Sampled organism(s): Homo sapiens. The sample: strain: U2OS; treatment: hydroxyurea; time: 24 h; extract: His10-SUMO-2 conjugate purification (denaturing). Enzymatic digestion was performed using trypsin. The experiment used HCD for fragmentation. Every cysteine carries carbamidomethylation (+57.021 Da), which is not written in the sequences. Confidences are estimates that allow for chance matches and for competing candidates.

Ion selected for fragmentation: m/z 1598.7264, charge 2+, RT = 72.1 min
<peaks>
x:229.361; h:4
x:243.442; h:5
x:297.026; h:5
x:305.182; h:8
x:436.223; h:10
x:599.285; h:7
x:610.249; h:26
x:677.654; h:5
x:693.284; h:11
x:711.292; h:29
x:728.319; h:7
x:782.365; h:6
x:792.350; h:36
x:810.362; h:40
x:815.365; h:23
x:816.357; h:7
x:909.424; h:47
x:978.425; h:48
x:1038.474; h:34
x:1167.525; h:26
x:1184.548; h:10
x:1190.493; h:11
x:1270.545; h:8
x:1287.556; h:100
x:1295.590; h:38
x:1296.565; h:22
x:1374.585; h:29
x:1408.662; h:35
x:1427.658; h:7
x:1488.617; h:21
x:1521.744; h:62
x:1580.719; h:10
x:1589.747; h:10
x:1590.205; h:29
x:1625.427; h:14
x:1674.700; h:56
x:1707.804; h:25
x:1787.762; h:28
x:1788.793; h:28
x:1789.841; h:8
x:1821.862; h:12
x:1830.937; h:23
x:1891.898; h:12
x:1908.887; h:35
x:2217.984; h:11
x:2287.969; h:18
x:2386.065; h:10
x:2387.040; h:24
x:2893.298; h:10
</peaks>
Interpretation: DIDHETVVEEQIIGENSPPDYSEYMTGK picked at isotope +1, 90%
Modified residues: none
Chemical formula: C137H207N33O53S
Calculated mass: 3194.4238 Da
Backbone bonds with an ion: 19 of 27
Source protein: Transcriptional repressor protein YY1 (YY1, P25490)
Location: 231-258
Stretches of unproven order: D1-E5, G14-E15, P19-D20, T26-K28
Interpreted peaks: 305.18 y3+ +TGK, 436.22 y4+ +M, 599.29 y5+ +Y, 728.32 y6+ +E, 815.37 y7+ +S, 978.43 y8+ +Y, 1190.49 y10+ +PD, 1287.56 y11+ +P, 1374.59 y12+ +S, 1488.62 y13+ +N, 1674.70 y15+ +GE, 1787.76 y16+ +I, 2386.07 y21+, 610.25 b5+, 711.29 b6+ +T, 810.36 b7+ +V, 909.42 b8+ +V, 1038.47 b9+ +E, 1167.53 b10+ +E, 1295.59 b11+ +Q, 1408.66 b12+ +I, 1521.74 b13+ +I, 1707.80 b15+ +GE, 1821.86 b16+ +N, 1908.89 b17+ +S, 2217.98 b20+ +PPD, 1270.55 y11-NH3+, 1184.55 y21-H2O++, 693.28 b6-H2O+, 792.35 b7-H2O+, 782.37 a7+